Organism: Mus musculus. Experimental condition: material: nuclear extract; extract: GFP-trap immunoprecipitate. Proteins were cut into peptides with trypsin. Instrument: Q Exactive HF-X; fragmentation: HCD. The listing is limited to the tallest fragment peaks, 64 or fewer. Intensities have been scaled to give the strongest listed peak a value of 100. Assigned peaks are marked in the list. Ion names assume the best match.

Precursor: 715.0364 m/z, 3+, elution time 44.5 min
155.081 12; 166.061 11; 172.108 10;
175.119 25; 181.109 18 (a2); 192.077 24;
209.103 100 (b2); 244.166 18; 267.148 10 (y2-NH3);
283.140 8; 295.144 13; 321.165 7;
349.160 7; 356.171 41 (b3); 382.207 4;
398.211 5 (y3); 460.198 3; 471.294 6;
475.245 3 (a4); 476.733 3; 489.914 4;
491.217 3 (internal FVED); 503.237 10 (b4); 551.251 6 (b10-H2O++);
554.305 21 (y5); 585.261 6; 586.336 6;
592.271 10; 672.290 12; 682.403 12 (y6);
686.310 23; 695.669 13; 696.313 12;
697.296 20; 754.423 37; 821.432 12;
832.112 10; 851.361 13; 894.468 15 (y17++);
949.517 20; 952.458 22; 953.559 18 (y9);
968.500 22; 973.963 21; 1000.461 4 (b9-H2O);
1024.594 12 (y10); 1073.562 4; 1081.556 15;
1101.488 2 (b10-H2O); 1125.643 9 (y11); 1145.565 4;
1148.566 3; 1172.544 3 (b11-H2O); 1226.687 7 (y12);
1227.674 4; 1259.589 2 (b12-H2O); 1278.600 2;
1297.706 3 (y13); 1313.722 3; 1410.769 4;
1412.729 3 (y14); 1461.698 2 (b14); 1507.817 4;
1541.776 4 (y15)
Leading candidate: AHFFVEDATTASALKGVNHK
Confidence: 0.99
Competing matches: n/a
Mods: none | Elemental formula: C96H147N27O29 | Calculated mass: 2142.0858 Da | Precursor mass error: +0.7 ppm | Share of listed intensity explained: 41% | Backbone bonds with an ion: 13 of 19 | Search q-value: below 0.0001 | Protein match: Nuclear RNA export factor 1 (Nxf1, Q99JX7) | Species: Mus musculus | Order not fixed by the main ion series: A1-H2, S12-L14, G16-V17, N18-K20